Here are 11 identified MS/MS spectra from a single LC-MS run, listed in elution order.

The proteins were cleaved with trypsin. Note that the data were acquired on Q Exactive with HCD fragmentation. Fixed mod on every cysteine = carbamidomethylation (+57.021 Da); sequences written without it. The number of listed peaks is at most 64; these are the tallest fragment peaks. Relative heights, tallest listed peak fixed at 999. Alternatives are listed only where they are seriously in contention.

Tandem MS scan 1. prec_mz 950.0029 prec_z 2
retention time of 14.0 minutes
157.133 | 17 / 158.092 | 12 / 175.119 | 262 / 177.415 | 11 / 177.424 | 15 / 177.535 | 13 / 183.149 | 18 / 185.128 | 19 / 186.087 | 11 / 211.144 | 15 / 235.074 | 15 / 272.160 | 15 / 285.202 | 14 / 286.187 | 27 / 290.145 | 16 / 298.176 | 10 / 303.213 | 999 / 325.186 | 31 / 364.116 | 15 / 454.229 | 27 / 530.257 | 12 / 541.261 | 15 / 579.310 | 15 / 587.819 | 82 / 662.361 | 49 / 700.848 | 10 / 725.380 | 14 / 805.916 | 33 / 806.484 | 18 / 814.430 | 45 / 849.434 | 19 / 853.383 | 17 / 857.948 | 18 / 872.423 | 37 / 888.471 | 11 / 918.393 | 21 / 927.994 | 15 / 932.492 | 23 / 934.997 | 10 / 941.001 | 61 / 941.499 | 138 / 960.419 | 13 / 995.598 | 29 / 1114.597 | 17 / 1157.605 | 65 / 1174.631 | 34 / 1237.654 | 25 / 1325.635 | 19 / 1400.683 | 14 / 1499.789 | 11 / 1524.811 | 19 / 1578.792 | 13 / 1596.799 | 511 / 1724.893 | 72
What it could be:
  ALSPLNEPTASRPFDKR	90%
Chemical formula: C83H135N25O26; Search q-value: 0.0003; Source protein: 3-oxoacyl-[acyl-carrier-protein] synthase 2 (fabF, B5Y774); Residues: 202-218; Neutral mass: 1897.991 Da; Order not fixed by the main ion series: A1-L2, P4-E7, P8-R12, P13-D15
Peaks accounted for:
157.133: a2
158.092: y1-NH3
175.119: y1
183.149: internal-PL-CO
185.128: b2
211.144: internal-PL
272.160: b3
285.202: y2-H2O
286.187: y2-NH3
298.176: internal-LSP
303.213: y2
325.186: internal-PLN
454.229: internal-PLNE
579.310: b6-NH3
587.819: y10^2+
662.361: y5
700.848: y12-NH3^2+
725.380: b7
805.916: y14-NH3^2+
814.430: y14^2+
849.434: y15-NH3^2+
857.948: y15^2+
888.471: y7-NH3
941.001: p-H2O^2+
941.499: p-NH3^2+
1157.605: y10-NH3
1174.631: y10
1237.654: b12
1400.683: y12-NH3
1578.792: b15-H2O
1596.799: b15
1724.893: b16

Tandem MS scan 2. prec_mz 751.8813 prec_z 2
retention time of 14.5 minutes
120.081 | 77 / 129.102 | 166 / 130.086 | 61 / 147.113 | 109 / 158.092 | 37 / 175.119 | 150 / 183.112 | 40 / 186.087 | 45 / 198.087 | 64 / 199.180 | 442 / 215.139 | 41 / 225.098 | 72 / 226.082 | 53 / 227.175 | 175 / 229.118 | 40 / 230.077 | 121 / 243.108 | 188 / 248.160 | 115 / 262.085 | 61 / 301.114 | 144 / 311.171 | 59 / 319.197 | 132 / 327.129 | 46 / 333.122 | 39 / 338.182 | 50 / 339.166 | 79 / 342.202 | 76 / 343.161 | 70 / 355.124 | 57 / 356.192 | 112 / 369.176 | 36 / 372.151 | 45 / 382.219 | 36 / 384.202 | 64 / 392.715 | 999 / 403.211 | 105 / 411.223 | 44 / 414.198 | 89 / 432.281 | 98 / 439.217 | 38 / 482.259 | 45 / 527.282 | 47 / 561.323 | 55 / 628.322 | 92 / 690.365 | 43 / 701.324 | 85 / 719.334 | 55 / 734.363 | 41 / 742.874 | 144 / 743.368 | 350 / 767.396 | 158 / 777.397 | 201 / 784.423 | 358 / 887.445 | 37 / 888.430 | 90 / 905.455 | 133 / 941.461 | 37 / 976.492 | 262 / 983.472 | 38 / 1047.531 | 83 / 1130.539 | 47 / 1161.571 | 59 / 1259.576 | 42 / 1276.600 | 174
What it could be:
  QNIFTDPQRPMR	90%
Chemical formula: C64H103N21O19S; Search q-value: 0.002; Source protein: Corrinoid/iron-sulfur protein large subunit (acsC, F4LVQ0); Residues: 312-323; Neutral mass: 1501.748 Da; Order not fixed by the main ion series: Q1-N2, F4-D6, P7-R9, P10-M11
Peaks accounted for:
120.081: immonium F
158.092: y1-NH3
175.119: y1
225.098: b2-H2O
226.082: b2-NH3
243.108: b2
338.182: b3-H2O
339.166: b3-NH3
356.192: b3
382.219: internal-PQR
384.202: y6-NH3^2+
392.715: y6^2+
403.211: y3
701.324: b6-H2O
719.334: b6
742.874: p-H2O^2+
743.368: p-NH3^2+
767.396: y6-NH3
784.423: y6
983.472: y8-NH3
1130.539: y9-NH3

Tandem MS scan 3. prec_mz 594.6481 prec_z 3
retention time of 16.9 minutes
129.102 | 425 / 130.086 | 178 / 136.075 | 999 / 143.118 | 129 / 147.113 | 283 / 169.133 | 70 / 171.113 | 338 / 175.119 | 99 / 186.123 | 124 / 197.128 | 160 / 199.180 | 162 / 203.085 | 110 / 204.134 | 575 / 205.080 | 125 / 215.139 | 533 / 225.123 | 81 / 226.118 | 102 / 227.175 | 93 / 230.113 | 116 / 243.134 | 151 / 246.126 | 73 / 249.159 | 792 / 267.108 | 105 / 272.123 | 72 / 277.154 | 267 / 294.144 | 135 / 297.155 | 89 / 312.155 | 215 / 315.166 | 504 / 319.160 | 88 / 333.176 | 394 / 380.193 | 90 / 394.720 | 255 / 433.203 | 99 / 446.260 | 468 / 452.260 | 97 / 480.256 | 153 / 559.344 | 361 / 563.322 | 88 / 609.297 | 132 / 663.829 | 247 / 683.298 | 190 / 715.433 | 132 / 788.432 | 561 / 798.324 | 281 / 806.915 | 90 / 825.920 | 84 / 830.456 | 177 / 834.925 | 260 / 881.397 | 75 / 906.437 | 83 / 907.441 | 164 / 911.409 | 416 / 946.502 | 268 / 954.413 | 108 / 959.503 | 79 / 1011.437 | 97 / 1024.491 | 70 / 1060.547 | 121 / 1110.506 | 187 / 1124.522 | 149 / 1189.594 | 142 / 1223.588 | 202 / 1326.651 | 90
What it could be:
  LGATLHETEDGVIIEGK	99%
Chemical formula: C77H128N20O28; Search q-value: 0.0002; Source protein: 3-phosphoshikimate 1-carboxyvinyltransferase (aroA, A3DGD9); Residues: 354-370; Neutral mass: 1780.922 Da; Order not fixed by the main ion series: A3-L5
Peaks accounted for:
129.102: y1-H2O
130.086: y1-NH3
143.118: a2
147.113: y1
171.113: b2
186.123: y2-H2O
204.134: y2
230.113: internal-GAT
272.123: internal-DGV
315.166: y3-H2O
333.176: y3
380.193: internal-LHE
446.260: y4
480.256: y9^2+
559.344: y5
663.829: y12^2+
715.433: y7
825.920: y16-H2O^2+
830.456: y8
834.925: y16^2+
959.503: y9
1060.547: y10
1124.522: b11
1189.594: y11
1223.588: b12
1326.651: y12

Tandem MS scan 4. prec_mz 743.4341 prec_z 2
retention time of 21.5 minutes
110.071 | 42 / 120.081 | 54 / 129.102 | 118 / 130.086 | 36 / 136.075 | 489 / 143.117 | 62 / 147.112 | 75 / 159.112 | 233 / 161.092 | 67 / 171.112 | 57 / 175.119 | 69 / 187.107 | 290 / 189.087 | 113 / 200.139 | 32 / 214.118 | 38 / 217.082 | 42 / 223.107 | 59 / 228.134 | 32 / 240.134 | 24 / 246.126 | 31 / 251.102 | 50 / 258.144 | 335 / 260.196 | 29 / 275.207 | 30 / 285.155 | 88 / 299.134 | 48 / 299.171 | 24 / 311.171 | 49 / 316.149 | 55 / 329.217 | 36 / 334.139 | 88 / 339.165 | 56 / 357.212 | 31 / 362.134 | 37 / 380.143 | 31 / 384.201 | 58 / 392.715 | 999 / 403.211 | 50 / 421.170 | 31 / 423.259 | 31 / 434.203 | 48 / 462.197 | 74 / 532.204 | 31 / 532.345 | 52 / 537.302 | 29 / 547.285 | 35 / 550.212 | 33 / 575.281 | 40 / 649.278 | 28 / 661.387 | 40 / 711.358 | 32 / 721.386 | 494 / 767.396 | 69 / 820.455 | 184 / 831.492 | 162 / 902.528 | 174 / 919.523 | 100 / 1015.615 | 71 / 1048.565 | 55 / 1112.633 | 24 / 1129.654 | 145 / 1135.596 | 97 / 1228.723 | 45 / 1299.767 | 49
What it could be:
  SVAVNLAGIEGSLKK	99%
Chemical formula: C65H116N18O21; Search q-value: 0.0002; Source protein: Methyl-coenzyme M reductase II subunit beta (mrtB, P21111); Residues: 45-59; Neutral mass: 1484.854 Da; Order not fixed by the main ion series: S1-V2, G8-I9, G11-L13
Peaks accounted for:
129.102: y1-H2O
130.086: y1-NH3
147.112: y1
159.112: a2
187.107: b2
240.134: b3-H2O
258.144: b3
275.207: y2
285.155: internal-AVN
299.171: internal-NLA
329.217: a4
357.212: b4
532.345: y5
661.387: y6
831.492: y8
902.528: y9
1015.615: y10
1112.633: y11-NH3
1129.654: y11
1228.723: y12
1299.767: y13

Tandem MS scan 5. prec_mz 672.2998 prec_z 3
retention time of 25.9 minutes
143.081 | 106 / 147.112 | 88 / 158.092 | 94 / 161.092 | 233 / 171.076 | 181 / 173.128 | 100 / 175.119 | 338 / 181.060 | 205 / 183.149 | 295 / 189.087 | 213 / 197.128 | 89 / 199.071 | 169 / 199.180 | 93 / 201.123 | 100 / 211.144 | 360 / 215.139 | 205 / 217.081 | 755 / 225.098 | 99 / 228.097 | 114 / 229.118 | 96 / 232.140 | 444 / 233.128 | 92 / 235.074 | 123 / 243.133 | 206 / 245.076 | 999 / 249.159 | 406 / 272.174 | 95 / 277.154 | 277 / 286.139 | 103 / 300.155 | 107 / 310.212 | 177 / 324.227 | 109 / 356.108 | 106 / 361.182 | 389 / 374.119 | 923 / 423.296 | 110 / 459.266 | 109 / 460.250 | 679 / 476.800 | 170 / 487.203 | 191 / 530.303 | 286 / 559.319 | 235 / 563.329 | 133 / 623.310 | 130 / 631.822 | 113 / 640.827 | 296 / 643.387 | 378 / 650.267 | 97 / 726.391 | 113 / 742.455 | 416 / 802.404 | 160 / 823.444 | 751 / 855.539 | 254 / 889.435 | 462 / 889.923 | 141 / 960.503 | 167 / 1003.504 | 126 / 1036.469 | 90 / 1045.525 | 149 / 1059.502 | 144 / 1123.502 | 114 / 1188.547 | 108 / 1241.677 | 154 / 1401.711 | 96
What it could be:
  DEEIYLESM[Oxidation]SENVVEGR	99%
Chemical formula: C83H131N21O35S; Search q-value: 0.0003; Source protein: ABC transporter related protein (Cthe_1862, A3DGK4); Residues: 294-310; Neutral mass: 2013.878 Da; Order not fixed by the main ion series: D1-E2, L6-E7, E11-N12
Peaks accounted for:
158.092: y1-NH3
175.119: y1
201.123: internal-VE-CO
215.139: internal-EI-CO
217.081: a2
229.118: internal-VE
232.140: y2
235.074: internal-SM[Oxidation]
243.133: internal-EI
245.076: b2
249.159: internal-IY-CO
277.154: internal-IY
286.139: internal-VEG
356.108: b3-H2O
361.182: y3
374.119: b3
460.250: y4
487.203: b4
559.319: y5
650.267: b5
802.404: y7
889.435: y8
1036.469: y9
1059.502: y10-CH4SO
1123.502: y10
1188.547: y11-CH4SO

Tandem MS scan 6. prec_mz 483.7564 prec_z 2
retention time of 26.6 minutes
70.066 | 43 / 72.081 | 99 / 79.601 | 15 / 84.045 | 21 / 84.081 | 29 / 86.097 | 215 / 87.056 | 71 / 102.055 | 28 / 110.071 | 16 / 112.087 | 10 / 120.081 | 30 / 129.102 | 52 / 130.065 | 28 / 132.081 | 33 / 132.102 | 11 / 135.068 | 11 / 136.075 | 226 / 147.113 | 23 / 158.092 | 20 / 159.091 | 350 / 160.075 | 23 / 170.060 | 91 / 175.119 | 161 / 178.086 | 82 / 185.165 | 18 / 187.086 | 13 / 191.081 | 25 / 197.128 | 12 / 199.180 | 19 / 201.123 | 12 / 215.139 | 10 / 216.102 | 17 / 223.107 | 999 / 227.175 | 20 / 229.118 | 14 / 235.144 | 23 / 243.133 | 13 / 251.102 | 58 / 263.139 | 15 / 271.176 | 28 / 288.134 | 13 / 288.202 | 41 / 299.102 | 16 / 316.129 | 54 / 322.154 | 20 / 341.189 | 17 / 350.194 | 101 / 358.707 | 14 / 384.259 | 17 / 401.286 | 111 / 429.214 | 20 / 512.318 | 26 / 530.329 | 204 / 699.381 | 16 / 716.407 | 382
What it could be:
  SYWELIR	99%
Chemical formula: C46H67N11O12; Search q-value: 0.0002; Source protein: N(4)-bis(aminopropyl)spermidine synthase (bpsA, B5Y8E1); Residues: 18-24; Neutral mass: 965.498 Da; Order not fixed by the main ion series: S1-Y2
Peaks accounted for:
84.045: immonium E-H2O
86.097: immonium L/I
102.055: immonium E
112.087: immonium R-NH3
136.075: immonium Y
158.092: y1-NH3
159.091: immonium W
175.119: y1
199.180: internal-LI-CO
215.139: internal-EL-CO
223.107: a2
227.175: internal-LI
243.133: internal-EL
251.102: b2
271.176: y2-NH3
288.134: internal-WE-CO
288.202: y2
316.129: internal-WE
350.194: y5-NH3^2+
358.707: y5^2+
384.259: y3-NH3
401.286: y3
429.214: internal-WEL
512.318: y4-H2O
530.329: y4
699.381: y5-NH3
716.407: y5

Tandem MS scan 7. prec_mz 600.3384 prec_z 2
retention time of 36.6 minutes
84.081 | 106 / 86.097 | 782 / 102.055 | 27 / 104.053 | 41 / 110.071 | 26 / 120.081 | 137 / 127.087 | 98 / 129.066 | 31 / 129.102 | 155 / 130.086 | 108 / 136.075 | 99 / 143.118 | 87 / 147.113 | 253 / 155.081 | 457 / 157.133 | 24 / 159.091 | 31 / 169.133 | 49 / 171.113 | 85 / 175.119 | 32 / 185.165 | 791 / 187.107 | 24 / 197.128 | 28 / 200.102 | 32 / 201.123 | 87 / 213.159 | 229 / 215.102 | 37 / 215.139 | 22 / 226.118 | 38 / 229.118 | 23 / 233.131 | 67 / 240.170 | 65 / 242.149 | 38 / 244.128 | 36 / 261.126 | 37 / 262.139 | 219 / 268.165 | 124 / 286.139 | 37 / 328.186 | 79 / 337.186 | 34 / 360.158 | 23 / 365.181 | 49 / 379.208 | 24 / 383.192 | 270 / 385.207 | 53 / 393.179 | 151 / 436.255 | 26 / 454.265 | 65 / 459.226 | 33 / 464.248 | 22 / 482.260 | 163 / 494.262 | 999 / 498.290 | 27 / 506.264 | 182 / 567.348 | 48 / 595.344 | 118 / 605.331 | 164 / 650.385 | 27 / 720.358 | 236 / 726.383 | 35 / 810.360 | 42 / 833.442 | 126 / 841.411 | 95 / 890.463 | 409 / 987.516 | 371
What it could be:
  VLPGIDVLMDK	99%
Chemical formula: C54H94N12O16S; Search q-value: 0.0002; Source protein: Phosphoglycerate kinase (pgk, A3DBQ0); Residues: 387-397; Neutral mass: 1198.662 Da; Order not fixed by the main ion series: V1-L2
Peaks accounted for:
84.081: immonium K-NH3
86.097: immonium L/I
104.053: immonium M
127.087: internal-PG-CO
129.102: y1-H2O
130.086: y1-NH3
143.118: internal-GI-CO
147.113: y1
155.081: internal-PG
171.113: internal-GI
185.165: a2
187.107: internal-DV-CO
201.123: internal-ID-CO
213.159: b2
215.102: internal-DV
229.118: internal-ID
244.128: y2-H2O
262.139: y2
268.165: internal-LPG
286.139: internal-GID
328.186: internal-IDV
360.158: internal-LMD
383.192: internal-PGID
385.207: internal-GIDV
393.179: y3
459.226: internal-DVLM
482.260: internal-PGIDV
494.262: y9^2+
506.264: y4
567.348: a6
595.344: b6
605.331: y5
720.358: y6
833.442: y7
890.463: y8
987.516: y9

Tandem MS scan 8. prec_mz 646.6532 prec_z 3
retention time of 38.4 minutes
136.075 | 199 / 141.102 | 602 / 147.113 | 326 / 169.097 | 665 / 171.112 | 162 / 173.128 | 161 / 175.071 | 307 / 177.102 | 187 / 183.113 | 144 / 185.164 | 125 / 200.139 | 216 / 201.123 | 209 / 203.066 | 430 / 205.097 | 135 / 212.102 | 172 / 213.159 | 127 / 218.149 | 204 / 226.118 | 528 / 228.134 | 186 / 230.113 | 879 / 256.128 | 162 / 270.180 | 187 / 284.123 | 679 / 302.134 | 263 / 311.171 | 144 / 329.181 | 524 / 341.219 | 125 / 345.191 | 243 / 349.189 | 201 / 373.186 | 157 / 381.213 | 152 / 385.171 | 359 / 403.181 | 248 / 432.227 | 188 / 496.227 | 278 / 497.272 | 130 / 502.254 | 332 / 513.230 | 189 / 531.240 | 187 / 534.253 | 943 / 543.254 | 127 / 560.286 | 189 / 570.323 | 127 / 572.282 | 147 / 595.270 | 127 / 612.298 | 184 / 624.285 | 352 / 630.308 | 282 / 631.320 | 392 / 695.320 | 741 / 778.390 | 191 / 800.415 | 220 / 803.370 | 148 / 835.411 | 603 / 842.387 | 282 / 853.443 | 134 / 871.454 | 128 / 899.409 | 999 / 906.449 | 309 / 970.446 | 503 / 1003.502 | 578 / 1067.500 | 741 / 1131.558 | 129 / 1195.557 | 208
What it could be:
  DSVTQVLGAPAGFAQM[Oxidation]MAK	85%
  DSVTQVLGAPAGFAQMM[Oxidation]AK	10%
Positional isomers that this scan does not fully resolve.
Chemical formula: C83H136N22O27S2; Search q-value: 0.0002; Source protein: 5,10-methenyltetrahydromethanopterin hydrogenase (hmd, Q50758); Residues: 271-289; Neutral mass: 1936.938 Da; Order not fixed by the main ion series: D1-S2
Peaks accounted for for the first candidate:
141.102: internal-AP-CO
147.113: y1
169.097: internal-AP
171.112: internal-LG
175.071: a2
177.102: internal-GF-CO
185.164: internal-VL-CO
200.139: y2-H2O
201.123: y2-NH3
203.066: b2
205.097: internal-GF
212.102: internal-TQ-H2O
213.159: internal-VL
218.149: y2
226.118: internal-GAP
228.134: internal-QV
230.113: internal-TQ
270.180: internal-VLG
284.123: b3-H2O
302.134: b3
311.171: internal-VTQ-H2O
329.181: internal-VTQ
341.219: internal-QVL
349.189: y3
373.186: internal-PAGF
385.171: b4-H2O
403.181: b4
432.227: y4-CH4SO
496.227: y4
502.254: y10-CH4SO^2+
513.230: b5-H2O
531.240: b5
534.253: y10^2+
560.286: y5-CH4SO
572.282: internal-PAGFAQ
612.298: b6-H2O
624.285: y5
630.308: b6
631.320: y6-CH4SO
695.320: y6
778.390: y7-CH4SO
800.415: b8
835.411: y8-CH4SO
842.387: y7
853.443: b9-H2O
871.454: b9
899.409: y8
906.449: y9-CH4SO
970.446: y9
1003.502: y10-CH4SO
1067.500: y10
1131.558: y12-CH4SO
1195.557: y12

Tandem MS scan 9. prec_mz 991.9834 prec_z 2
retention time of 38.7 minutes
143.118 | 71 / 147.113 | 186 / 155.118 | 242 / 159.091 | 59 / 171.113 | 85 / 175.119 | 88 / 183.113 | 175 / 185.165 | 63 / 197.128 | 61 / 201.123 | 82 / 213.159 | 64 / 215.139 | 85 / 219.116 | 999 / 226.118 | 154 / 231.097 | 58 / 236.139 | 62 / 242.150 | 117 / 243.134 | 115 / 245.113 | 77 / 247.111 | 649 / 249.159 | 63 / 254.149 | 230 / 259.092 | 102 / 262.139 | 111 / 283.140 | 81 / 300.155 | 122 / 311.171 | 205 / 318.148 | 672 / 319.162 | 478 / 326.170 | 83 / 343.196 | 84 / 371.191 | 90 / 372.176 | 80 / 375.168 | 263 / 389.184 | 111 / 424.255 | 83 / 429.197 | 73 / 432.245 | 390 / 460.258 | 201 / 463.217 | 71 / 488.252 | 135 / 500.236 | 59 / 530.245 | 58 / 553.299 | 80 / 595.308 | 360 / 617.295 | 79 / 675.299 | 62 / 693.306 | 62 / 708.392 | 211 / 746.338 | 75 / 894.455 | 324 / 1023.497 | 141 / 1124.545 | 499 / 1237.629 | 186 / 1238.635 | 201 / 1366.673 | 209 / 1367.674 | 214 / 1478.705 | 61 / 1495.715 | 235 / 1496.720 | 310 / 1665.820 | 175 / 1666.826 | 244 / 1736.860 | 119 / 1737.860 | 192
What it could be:
  M[Oxidation]VAGLEEITEGELYIGDK	99%
Chemical formula: C86H139N19O32S; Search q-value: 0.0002; Source protein: ABC transporter related protein (Cthe_1862, A3DGK4); Residues: 49-66; Neutral mass: 1981.952 Da; Order not fixed by the main ion series: M1-V2, G11-E12
Peaks accounted for:
143.118: internal-VA-CO
147.113: y1
171.113: internal-VA
183.113: b2-CH4SO
197.128: internal-IT-H2O
215.139: internal-IT
219.116: a2
231.097: internal-TE
242.150: internal-AGL
243.134: internal-LE
245.113: y2-NH3
247.111: b2
254.149: b3-CH4SO
259.092: internal-EE
262.139: y2
300.155: internal-GLE
311.171: b4-CH4SO
318.148: b3
319.162: y3
371.191: internal-AGLE
372.176: internal-LEE
375.168: b4
424.255: b5-CH4SO
429.197: internal-GLEE
432.245: y4
460.258: a5
463.217: internal-GELY
488.252: b5
553.299: b6-CH4SO
595.308: y5
617.295: b6
708.392: y6
746.338: b7
894.455: y8
1023.497: y9
1124.545: y10
1237.629: y11
1238.635: y11 iso1
1366.673: y12
1367.674: y12 iso1
1495.715: y13
1496.720: y13 iso1
1665.820: y15
1666.826: y15 iso1
1736.860: y16
1737.860: y16 iso1

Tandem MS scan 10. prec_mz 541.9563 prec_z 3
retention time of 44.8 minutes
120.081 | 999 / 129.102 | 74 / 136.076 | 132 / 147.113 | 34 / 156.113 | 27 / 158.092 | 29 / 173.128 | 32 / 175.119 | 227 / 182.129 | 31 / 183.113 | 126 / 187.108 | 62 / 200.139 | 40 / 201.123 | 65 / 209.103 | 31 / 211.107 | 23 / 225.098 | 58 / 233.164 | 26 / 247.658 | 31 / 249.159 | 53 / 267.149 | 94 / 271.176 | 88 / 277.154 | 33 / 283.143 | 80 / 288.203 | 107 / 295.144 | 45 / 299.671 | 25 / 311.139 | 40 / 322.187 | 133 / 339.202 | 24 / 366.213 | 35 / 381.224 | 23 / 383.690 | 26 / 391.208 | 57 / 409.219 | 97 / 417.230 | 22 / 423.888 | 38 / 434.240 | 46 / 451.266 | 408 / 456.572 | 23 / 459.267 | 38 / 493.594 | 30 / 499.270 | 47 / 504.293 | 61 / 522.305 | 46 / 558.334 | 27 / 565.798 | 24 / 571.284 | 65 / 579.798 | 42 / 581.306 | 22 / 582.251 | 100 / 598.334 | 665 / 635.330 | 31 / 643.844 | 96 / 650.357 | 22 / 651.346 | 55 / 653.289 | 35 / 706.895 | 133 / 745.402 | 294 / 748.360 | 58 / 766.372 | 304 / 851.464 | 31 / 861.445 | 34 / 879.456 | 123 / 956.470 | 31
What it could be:
  LAHSIEDLFFYLR	99%
Chemical formula: C78H114N18O20; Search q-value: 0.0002; Source protein: Chemotaxis protein CheA (Cthe_0810, A3DDL6); Residues: 67-79; Neutral mass: 1622.847 Da; Order not fixed by the main ion series: L1-H3
Peaks accounted for:
120.081: immonium F
136.076: immonium Y
158.092: y1-NH3
173.128: internal-SI-CO
175.119: y1
183.113: internal-SI-H2O
201.123: internal-SI
209.103: internal-AH
225.098: internal-HS
249.159: internal-YL-CO
267.149: internal-FF-CO
271.176: y2-NH3
277.154: internal-YL
283.143: internal-FY-CO
288.203: y2
295.144: internal-FF
299.671: y4^2+
311.139: internal-FY
322.187: b3
381.224: a4
383.690: b7^2+
391.208: b4-H2O
409.219: b4
434.240: y3-NH3
451.266: y3
504.293: b5-H2O
522.305: b5
581.306: y4-NH3
598.334: y4
651.346: b6
745.402: y5
748.360: b7-H2O
766.372: b7
851.464: a8
861.445: b8-H2O
879.456: b8

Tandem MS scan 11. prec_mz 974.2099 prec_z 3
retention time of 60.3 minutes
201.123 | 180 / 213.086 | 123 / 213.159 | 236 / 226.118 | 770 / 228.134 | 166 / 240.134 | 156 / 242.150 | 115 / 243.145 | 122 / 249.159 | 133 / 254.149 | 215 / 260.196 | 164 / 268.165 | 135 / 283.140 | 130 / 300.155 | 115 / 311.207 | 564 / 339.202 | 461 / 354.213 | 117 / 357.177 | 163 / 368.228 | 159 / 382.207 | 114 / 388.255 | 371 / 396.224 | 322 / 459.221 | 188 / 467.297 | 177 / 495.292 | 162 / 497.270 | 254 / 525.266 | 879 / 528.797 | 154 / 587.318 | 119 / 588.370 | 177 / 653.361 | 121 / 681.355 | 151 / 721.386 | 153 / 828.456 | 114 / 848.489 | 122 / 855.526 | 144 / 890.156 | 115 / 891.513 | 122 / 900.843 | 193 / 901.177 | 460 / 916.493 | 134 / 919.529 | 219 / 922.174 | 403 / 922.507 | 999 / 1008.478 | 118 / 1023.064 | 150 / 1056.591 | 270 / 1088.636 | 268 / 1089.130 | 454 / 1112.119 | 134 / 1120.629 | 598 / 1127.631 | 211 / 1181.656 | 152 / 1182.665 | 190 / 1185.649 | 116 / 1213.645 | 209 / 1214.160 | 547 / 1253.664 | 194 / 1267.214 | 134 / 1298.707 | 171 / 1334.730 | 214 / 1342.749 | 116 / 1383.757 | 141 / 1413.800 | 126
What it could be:
  GVPAGLGEPVFDKLQATLAHALM[Oxidation]SIGAIK	90%
Chemical formula: C132H218N34O38S; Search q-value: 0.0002; Source protein: Chorismate synthase (aroC, A3DDD8); Residues: 236-264; Neutral mass: 2919.608 Da; Order not fixed by the main ion series: G1-V2, G7-E8, P9-D12, K13-L18, L22-M23, S24-I25, G26-A27, I28-K29
Peaks accounted for:
226.118: internal-PAG
228.134: internal-GLG
242.150: internal-AGL
254.149: b3
260.196: y2
268.165: internal-VPA
300.155: internal-LGE
339.202: internal-PAGL
354.213: a5
357.177: internal-GLGE
382.207: b5
388.255: y4
396.224: internal-PAGLG
459.221: internal-PVFD
467.297: a6
495.292: b6
525.266: internal-PAGLGE
528.797: y10^2+
587.318: internal-PVFDK
588.370: y6
653.361: a8
681.355: b8
848.489: y8
855.526: y9-CH4SO
891.513: y17^2+
919.529: y9
922.174: y27^3+
922.507: y27^3+ iso1
1056.591: y10
1112.119: y21-NH3^2+
1120.629: y21^2+
1127.631: y11
1181.656: y23-CH4SO^2+
1213.645: y23^2+
1298.707: y25^2+